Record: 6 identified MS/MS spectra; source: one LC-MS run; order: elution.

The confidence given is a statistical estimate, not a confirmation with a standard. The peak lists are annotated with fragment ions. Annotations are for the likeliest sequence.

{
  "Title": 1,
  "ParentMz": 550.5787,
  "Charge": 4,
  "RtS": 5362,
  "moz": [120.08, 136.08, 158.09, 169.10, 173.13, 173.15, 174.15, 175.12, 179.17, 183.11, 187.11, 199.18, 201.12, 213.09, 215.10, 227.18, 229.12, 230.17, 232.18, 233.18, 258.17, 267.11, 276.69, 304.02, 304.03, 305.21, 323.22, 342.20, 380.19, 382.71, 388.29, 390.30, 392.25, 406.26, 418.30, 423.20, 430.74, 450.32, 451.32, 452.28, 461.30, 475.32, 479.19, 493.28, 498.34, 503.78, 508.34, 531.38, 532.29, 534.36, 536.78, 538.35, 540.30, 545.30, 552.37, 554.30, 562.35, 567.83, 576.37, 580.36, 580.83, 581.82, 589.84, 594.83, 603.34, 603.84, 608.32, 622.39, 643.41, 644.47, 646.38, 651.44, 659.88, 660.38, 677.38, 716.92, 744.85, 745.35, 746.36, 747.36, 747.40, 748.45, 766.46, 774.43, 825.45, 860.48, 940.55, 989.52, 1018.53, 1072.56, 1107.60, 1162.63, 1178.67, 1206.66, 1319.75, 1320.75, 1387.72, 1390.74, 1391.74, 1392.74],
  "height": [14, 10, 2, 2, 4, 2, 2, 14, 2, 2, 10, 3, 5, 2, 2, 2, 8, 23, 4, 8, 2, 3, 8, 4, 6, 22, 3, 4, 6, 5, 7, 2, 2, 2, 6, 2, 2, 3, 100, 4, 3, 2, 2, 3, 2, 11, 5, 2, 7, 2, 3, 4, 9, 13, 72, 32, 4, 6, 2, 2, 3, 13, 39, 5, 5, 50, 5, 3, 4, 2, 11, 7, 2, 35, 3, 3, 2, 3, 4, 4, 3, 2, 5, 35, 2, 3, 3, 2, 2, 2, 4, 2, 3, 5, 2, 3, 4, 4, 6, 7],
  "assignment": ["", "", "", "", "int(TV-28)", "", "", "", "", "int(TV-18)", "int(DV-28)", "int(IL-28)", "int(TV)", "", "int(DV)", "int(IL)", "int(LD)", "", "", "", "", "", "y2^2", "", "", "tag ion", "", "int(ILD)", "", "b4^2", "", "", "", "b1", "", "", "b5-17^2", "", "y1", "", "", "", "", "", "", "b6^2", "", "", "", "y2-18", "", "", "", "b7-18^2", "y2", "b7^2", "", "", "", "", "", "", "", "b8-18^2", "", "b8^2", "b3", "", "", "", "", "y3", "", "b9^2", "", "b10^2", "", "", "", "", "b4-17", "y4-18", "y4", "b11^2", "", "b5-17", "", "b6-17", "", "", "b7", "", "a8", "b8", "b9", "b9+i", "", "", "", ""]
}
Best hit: [TMTpro]-TSDRLETVILDVTK[TMTpro] picked at isotope +1
Estimated confidence: high, 99%
Calculated mass: 2197.2815 Da | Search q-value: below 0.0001

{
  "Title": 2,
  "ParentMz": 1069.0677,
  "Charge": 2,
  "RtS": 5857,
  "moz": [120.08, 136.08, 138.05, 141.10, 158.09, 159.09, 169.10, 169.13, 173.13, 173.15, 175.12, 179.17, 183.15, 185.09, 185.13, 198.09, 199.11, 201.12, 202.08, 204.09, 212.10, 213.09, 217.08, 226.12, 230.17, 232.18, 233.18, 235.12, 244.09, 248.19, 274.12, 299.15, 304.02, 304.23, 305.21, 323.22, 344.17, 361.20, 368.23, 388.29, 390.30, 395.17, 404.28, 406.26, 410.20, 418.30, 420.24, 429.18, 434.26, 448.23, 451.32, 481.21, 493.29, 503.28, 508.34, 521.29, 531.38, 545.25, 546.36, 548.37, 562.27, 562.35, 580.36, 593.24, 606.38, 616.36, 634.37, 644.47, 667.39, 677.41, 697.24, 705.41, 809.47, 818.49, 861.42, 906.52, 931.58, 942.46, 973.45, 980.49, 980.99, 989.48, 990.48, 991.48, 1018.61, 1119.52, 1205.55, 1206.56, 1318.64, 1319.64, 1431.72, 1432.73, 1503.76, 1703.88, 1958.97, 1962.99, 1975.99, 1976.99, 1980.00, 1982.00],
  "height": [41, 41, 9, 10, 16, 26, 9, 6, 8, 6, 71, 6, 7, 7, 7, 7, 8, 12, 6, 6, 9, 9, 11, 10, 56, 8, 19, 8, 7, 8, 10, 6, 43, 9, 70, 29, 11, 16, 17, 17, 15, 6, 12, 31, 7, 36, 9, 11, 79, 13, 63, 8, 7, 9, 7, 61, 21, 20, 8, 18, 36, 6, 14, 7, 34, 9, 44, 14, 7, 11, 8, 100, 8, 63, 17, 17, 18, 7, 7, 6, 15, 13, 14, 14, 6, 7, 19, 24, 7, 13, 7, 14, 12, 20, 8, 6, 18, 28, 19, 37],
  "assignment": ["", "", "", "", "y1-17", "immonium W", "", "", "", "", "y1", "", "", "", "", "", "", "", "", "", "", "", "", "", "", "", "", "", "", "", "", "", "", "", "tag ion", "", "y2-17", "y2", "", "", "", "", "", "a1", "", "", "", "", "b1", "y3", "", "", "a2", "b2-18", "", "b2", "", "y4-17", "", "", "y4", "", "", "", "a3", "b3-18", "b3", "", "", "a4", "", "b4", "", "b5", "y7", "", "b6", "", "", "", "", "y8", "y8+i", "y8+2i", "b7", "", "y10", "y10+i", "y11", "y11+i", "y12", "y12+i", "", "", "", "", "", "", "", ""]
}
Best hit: [TMTpro]-ESLALISEQGLENSWR picked at isotope +1
Estimated confidence: high, 99%
Calculated mass: 2135.1183 Da | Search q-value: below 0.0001 | Protein match: Alanine--glyoxylate aminotransferase (Agxt, P09139)

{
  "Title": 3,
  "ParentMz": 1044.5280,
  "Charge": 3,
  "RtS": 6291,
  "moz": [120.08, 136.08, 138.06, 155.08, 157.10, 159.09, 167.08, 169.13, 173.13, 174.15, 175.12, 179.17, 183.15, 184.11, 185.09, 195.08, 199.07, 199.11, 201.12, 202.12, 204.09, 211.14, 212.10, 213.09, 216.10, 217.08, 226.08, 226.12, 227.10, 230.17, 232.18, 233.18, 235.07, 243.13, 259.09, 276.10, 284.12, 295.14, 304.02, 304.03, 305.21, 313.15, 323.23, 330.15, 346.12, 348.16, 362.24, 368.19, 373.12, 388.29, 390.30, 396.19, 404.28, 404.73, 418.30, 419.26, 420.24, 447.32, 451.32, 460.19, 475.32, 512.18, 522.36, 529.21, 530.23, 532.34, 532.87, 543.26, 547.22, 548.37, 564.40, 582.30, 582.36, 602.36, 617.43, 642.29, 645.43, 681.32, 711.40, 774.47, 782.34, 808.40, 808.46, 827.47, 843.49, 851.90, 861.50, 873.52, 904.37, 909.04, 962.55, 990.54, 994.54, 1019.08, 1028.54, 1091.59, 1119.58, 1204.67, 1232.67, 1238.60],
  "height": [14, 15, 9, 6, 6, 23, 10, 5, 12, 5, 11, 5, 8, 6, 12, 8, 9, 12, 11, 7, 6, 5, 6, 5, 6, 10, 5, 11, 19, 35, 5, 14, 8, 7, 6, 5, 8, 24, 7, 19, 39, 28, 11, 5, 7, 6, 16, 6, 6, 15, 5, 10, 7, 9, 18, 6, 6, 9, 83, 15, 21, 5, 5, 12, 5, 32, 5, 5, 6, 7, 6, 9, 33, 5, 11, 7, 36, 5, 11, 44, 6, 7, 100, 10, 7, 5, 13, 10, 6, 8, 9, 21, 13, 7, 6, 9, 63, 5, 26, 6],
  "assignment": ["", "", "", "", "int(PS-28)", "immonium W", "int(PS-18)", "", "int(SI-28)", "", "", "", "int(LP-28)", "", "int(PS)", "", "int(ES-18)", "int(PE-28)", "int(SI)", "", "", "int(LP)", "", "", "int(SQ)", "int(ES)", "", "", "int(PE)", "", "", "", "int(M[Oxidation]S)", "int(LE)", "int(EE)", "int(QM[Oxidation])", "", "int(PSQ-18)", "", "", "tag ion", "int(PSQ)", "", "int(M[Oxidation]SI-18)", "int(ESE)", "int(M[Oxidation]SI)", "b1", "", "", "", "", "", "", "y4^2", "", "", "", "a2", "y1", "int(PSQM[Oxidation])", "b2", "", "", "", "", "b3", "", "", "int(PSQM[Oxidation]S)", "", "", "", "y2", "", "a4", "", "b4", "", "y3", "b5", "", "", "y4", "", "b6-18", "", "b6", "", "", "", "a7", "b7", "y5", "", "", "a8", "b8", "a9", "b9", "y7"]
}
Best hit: [TMTpro]-GLGLESEELPSQM[Oxidation]SIEDWPEMK[TMTpro] picked at isotope +2
Estimated confidence: high, 99%
Calculated mass: 3128.5543 Da | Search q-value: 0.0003 | Protein match: Alpha-methylacyl-CoA racemase (Amacr, P70473)

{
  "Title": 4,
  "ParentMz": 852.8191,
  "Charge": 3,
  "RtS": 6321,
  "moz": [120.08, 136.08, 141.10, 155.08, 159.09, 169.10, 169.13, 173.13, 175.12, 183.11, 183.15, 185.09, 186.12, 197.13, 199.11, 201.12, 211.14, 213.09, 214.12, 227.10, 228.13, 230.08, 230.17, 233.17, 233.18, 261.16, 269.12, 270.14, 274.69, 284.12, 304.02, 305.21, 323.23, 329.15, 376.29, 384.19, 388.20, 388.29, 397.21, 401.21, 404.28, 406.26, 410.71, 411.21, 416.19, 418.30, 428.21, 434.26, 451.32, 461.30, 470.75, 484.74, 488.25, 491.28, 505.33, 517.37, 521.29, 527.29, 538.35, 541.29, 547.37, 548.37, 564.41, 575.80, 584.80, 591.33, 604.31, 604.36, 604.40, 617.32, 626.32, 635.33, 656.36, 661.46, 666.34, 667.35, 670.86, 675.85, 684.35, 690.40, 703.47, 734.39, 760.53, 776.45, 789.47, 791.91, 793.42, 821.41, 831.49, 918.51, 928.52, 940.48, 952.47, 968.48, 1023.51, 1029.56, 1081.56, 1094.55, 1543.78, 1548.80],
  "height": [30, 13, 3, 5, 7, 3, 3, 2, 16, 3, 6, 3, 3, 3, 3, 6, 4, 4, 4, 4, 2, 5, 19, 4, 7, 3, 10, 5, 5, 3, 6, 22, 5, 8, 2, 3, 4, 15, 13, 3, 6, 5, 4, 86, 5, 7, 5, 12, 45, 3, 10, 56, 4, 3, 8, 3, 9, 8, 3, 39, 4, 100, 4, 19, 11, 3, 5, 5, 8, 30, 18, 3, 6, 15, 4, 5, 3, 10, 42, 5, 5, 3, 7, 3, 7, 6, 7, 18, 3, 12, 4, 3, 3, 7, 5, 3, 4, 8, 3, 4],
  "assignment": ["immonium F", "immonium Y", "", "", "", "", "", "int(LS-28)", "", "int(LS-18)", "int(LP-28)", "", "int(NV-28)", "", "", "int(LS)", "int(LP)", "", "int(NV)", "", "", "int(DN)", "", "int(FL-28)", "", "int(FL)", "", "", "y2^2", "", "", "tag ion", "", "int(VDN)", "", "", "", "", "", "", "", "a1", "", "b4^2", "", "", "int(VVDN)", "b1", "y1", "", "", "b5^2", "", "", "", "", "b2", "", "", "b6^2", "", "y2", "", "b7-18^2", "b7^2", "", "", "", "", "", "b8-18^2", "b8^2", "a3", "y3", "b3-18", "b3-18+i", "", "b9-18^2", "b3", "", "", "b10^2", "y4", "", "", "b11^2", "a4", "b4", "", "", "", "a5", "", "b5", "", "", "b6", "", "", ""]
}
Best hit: [TMTpro]-ESYHFLSTVVDNVVLPK[TMTpro] picked at isotope +1
Estimated confidence: high, 99%
Calculated mass: 2554.4292 Da | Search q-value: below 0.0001 | Protein match: Liver carboxylesterase 1F (Ces1f, Q64573)

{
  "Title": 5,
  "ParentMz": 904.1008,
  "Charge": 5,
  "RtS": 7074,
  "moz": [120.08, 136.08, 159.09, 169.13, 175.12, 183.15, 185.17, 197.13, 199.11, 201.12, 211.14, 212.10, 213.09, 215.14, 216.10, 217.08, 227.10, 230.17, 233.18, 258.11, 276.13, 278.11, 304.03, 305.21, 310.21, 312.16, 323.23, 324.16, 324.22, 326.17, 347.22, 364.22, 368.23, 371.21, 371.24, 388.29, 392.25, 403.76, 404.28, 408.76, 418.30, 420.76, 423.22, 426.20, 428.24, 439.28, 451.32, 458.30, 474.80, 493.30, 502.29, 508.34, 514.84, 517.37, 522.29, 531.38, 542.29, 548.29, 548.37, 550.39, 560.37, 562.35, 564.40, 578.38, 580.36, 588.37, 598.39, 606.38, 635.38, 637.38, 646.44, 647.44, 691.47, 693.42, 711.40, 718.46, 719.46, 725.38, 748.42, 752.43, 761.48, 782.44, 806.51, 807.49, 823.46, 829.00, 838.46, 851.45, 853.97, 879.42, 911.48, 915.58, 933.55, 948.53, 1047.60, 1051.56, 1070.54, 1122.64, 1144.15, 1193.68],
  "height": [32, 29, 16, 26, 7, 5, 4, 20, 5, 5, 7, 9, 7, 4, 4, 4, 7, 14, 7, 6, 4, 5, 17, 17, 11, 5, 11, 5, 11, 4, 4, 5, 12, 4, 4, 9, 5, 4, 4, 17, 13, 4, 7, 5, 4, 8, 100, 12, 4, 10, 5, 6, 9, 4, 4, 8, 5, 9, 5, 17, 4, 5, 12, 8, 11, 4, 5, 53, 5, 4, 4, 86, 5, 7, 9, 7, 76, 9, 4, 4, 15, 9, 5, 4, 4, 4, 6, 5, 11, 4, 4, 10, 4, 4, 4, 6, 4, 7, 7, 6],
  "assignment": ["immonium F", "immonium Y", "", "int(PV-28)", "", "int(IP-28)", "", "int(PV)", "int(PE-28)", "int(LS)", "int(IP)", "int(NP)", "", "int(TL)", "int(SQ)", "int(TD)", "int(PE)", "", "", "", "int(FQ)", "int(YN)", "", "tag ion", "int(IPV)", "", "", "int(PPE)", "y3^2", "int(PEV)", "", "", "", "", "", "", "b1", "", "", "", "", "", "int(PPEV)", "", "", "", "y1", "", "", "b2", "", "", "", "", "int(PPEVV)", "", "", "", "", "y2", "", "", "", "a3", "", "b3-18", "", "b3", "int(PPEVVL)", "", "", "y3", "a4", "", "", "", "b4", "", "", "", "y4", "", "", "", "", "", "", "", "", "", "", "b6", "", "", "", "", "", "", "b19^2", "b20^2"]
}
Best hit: [TMTpro]-STLIPVLSSVQNLAHPPEVVLTDFQTLDGSQYNPVK[TMTpro] picked at isotope +1
Estimated confidence: fairly high, 90%
Calculated mass: 4514.4558 Da | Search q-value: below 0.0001 | Protein match: Bifunctional coenzyme A synthase (Coasy, Q5XIA5)

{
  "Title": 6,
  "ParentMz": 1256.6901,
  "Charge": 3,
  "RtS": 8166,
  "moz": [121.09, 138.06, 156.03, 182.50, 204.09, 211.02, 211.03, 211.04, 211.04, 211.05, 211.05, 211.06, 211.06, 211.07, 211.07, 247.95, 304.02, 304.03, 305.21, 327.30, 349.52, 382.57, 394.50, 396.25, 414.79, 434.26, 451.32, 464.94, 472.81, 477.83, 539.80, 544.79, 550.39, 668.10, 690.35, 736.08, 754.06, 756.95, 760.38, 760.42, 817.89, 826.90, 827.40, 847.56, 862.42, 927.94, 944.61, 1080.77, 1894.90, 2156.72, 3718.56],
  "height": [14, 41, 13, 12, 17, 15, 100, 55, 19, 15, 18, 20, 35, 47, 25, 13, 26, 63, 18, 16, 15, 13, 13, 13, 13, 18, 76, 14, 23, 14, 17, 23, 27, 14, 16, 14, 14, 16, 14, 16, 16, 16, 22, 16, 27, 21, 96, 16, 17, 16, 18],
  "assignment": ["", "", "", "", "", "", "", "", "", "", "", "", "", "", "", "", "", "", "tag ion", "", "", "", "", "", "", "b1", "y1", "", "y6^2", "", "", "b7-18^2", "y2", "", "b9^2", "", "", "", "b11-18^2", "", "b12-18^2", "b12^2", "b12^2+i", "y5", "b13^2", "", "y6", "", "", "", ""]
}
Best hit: [TMTpro]-EHTFSSLLC[Carbamidomethyl]ASDAELSETLSLLLPPTVVK[TMTpro] picked at isotope +2
Estimated confidence: fairly high, 90%
Calculated mass: 3765.0407 Da | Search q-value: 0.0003

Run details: Species of origin: Rattus norvegicus. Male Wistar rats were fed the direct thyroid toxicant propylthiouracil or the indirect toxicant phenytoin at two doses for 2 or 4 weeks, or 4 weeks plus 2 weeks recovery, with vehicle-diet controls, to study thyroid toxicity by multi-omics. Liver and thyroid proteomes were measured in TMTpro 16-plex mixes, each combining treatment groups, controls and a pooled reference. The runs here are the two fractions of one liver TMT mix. Sample conditions: strain: Wistar (RjHan:WI), male; material: liver; fraction: 2. The digesting enzyme was trypsin. Instrument: Q Exactive HF; fragmentation: HCD.